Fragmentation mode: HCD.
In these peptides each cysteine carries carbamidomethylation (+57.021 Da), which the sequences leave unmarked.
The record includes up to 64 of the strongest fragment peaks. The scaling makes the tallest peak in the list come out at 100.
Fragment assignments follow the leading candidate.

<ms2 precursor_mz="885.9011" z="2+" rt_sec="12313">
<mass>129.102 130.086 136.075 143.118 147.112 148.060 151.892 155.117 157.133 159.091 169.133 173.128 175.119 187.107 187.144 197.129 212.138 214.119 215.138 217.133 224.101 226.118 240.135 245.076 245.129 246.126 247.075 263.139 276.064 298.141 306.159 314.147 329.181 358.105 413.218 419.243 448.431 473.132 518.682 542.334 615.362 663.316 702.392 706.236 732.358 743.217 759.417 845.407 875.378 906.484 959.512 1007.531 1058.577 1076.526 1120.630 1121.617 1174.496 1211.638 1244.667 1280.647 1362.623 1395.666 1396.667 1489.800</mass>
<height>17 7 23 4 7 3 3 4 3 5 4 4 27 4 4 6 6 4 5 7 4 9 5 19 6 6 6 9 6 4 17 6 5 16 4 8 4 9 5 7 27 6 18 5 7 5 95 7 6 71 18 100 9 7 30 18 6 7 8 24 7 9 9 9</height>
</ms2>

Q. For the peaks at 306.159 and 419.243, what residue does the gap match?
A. The gap comes to 113.084. The residue that fits is leucine or isoleucine (L/I), residue mass 113.084.

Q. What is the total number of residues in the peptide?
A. Residue count: 15.

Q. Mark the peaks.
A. 175.12 is y1 +R | 306.16 is y2 +M | 419.24 is y3 +L | 615.36 is y5 +PV | 702.39 is y6 +S | 759.42 is y7 +G | 906.48 is y8 +F | 1007.53 is y9 +T | 1280.65 is y11 +CL | 1395.67 is y12 +D | 245.08 is b2 +ED | 358.11 is b3-H2O | 473.13 is b4-H2O | 169.13 is int(PV-CO) | 187.14 is int(LT-CO) | 197.13 is int(PV) | 215.14 is int(LT) | 247.08 is int(DM) | 276.06 is int(DC) | 1396.67 is y12 isotope

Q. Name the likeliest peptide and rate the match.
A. EDMDCLTFGSPVLMR (very strong)

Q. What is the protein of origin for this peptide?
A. Flap endonuclease 1 (FEN1, P39748), residues 178 to 192.

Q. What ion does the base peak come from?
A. mz=1007.531; ion=y9; description=the last 9 residues (TFGSPVLMR), charge 1+

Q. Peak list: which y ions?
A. y1, y2, y3, y5, y6, y7, y8, y9, y11 and y12.